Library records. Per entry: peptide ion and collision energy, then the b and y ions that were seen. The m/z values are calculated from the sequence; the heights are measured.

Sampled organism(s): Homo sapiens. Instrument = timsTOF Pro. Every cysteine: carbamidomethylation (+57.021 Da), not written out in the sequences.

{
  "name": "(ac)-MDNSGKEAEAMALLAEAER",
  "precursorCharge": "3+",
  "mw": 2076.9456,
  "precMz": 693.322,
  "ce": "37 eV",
  "data": {"304.162": [0.44, "y2"],"375.199": [0.42, "y3"],"401.227": [0.57, "y7²⁺"],"438.182": [0.31, "b8²⁺"],"490.160": [0.44, "b4"],"502.703": [0.29, "b9²⁺"],"504.241": [0.12, "y4"],"538.222": [0.49, "b10²⁺"],"575.278": [1.00, "y5"],"603.742": [0.46, "b11²⁺"],"639.260": [0.17, "b12²⁺"],"675.277": [0.46, "b6"],"688.362": [0.45, "y6"],"801.446": [0.28, "y7"],"804.319": [0.45, "b7"],"852.384": [0.05, "b16²⁺"],"872.484": [0.46, "y8"],"875.356": [0.21, "b8"],"952.955": [0.41, "y18²⁺"],"1003.524": [0.18, "y9"],"1004.399": [0.26, "b9"],"1075.436": [0.52, "b10"],"1206.477": [0.10, "b11"],"1274.641": [0.29, "y12"],"1277.514": [0.63, "b12"]}
}

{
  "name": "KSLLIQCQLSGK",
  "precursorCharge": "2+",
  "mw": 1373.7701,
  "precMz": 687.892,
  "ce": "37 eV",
  "data": {"532.309": [0.89, "y5"],"555.386": [0.73, "b5"],"820.398": [1.00, "y7"],"933.482": [0.56, "y8"],"1159.650": [0.39, "y10"]}
}

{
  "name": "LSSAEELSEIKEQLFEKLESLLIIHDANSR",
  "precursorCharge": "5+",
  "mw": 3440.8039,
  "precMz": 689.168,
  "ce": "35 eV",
  "data": {"350.162": [0.92, "y6²⁺"],"447.231": [0.87, "y4"],"463.246": [0.80, "y8²⁺"],"562.258": [1.00, "y5"],"684.367": [0.35, "y12²⁺"],"699.317": [0.86, "y6"],"740.910": [0.67, "y13²⁺"],"812.401": [0.45, "y7"],"925.485": [0.60, "y8"],"943.013": [0.55, "y16²⁺"],"1192.153": [0.45, "y20²⁺"],"1367.728": [0.47, "y12"]}
}

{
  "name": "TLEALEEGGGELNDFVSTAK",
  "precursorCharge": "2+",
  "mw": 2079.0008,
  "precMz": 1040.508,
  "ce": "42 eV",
  "data": {"406.230": [1.00, "y4"],"415.219": [0.77, "b4"],"505.298": [0.88, "y5"],"528.303": [0.79, "b5"],"652.366": [0.42, "y6"],"657.345": [0.61, "b6"],"767.393": [0.51, "y7"],"786.388": [1.00, "b7"],"843.409": [0.78, "b8"],"881.436": [0.47, "y8"],"900.431": [0.36, "b9"],"957.452": [0.35, "b10"],"994.520": [0.60, "y9"],"1086.495": [0.72, "b11"],"1123.563": [0.53, "y10"],"1180.584": [0.79, "y11"],"1199.579": [0.09, "b12"],"1237.606": [0.53, "y12"],"1294.627": [0.24, "y13"],"1423.670": [0.37, "y14"],"1575.717": [0.47, "b15"]}
}

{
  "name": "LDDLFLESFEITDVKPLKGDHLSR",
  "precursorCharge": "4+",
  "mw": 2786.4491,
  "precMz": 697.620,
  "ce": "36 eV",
  "data": {"575.838": [1.00, "y10²⁺"],"684.342": [0.63, "y6"],"789.952": [0.89, "y14²⁺"],"925.521": [0.60, "y8"],"1022.574": [0.57, "y9"],"1036.045": [0.86, "y18²⁺"],"1092.587": [0.21, "y19²⁺"],"1150.669": [0.53, "y10"]}
}

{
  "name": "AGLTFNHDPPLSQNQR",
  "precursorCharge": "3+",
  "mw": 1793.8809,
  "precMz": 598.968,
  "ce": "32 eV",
  "data": {"477.227": [0.73, "b9²⁺"],"545.279": [0.49, "y4"],"604.309": [0.21, "b6"],"632.311": [0.64, "y5"],"653.318": [0.87, "y11²⁺"],"745.395": [0.70, "y6"],"777.376": [1.00, "y13²⁺"],"833.918": [0.58, "y14²⁺"],"842.448": [0.82, "y7"],"856.395": [0.62, "b8"],"939.501": [0.61, "y8"],"1054.528": [0.36, "y9"]}
}

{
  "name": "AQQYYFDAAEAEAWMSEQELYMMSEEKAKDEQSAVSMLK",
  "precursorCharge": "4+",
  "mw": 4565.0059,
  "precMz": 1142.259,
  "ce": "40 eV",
  "data": {"328.162": [1.00, "b3"],"654.288": [0.79, "b5"],"801.357": [0.51, "b6"],"916.384": [0.52, "b7"],"1187.500": [0.54, "b10"]}
}

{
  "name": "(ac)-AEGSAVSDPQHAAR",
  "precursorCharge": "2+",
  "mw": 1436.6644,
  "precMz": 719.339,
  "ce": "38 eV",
  "data": {"243.098": [0.30, "b2"],"300.119": [0.41, "b3"],"317.193": [0.45, "y3"],"387.151": [0.32, "b4"],"454.252": [0.33, "y4"],"458.188": [0.28, "b5"],"557.257": [0.23, "b6"],"582.311": [0.33, "y5"],"644.289": [0.37, "b7"],"679.363": [1.00, "y6"],"794.390": [0.32, "y7"],"881.422": [0.53, "y8"],"980.491": [0.11, "y9"],"1051.528": [0.24, "y10"],"1138.560": [0.05, "y11"],"1324.624": [0.10, "y13"]}
}

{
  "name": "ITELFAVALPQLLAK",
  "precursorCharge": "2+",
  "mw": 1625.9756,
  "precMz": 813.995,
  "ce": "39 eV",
  "data": {"215.139": [0.36, "b2"],"344.182": [0.42, "b3"],"444.318": [0.30, "y4"],"457.266": [0.33, "b4"],"604.334": [0.36, "b5"],"669.429": [1.00, "y6"],"675.371": [0.39, "b6"],"774.440": [0.04, "b7"],"782.513": [0.64, "y7"],"845.477": [0.24, "b8"],"853.551": [0.41, "y8"],"952.619": [0.64, "y9"],"1023.656": [0.30, "y10"],"1170.724": [0.20, "y11"],"1283.809": [0.15, "y12"],"1412.851": [0.19, "y13"]}
}

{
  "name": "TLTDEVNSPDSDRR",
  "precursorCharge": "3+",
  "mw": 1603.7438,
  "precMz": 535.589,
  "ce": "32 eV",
  "data": {"331.220": [0.37, "y2"],"416.699": [0.82, "y7²⁺"],"523.255": [0.40, "y9²⁺"],"587.776": [0.63, "y10²⁺"],"695.813": [1.00, "y12²⁺"],"745.359": [0.13, "y6"],"946.434": [0.17, "y8"]}
}

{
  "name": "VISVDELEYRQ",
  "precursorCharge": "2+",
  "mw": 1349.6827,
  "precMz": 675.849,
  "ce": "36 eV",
  "data": {"466.241": [0.55, "y3"],"514.287": [0.08, "b5"],"595.283": [0.94, "y4"],"708.367": [0.49, "y5"],"837.410": [1.00, "y6"],"952.437": [0.56, "y7"],"1051.505": [0.34, "y8"],"1138.537": [0.86, "y9"],"1251.622": [0.51, "y10"]}
}

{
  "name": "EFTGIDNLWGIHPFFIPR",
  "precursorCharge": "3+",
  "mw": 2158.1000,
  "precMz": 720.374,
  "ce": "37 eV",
  "data": {"277.118": [0.78, "b2"],"532.324": [0.33, "y4"],"635.348": [0.73, "y10²⁺"],"776.445": [0.43, "y6"],"806.425": [0.45, "y13²⁺"],"862.967": [1.00, "y14²⁺"],"913.504": [0.15, "y7"],"1026.588": [0.17, "y8"],"1269.689": [0.40, "y10"]}
}

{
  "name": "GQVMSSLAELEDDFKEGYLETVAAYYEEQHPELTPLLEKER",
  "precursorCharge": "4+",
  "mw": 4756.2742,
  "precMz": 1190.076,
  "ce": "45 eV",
  "data": {"285.156": [0.26, "b3"],"416.196": [0.69, "b4"],"503.228": [0.70, "b5"],"561.299": [0.46, "y4"],"590.260": [0.40, "b6"],"662.877": [0.51, "y11²⁺"],"703.344": [0.72, "b7"],"774.381": [0.50, "b8"],"903.424": [0.68, "b9"],"1000.451": [0.41, "b18²⁺"],"1016.508": [0.33, "b10"],"1087.542": [0.55, "y17²⁺"],"1121.515": [0.81, "b20²⁺"],"1123.060": [0.46, "y18²⁺"],"1145.551": [0.65, "b11"],"1158.579": [0.69, "y19²⁺"],"1221.573": [0.93, "b22²⁺"],"1257.091": [0.54, "b23²⁺"],"1258.637": [0.49, "y21²⁺"],"1292.610": [0.86, "b24²⁺"],"1323.158": [0.49, "y22²⁺"],"1455.673": [1.00, "b26²⁺"]}
}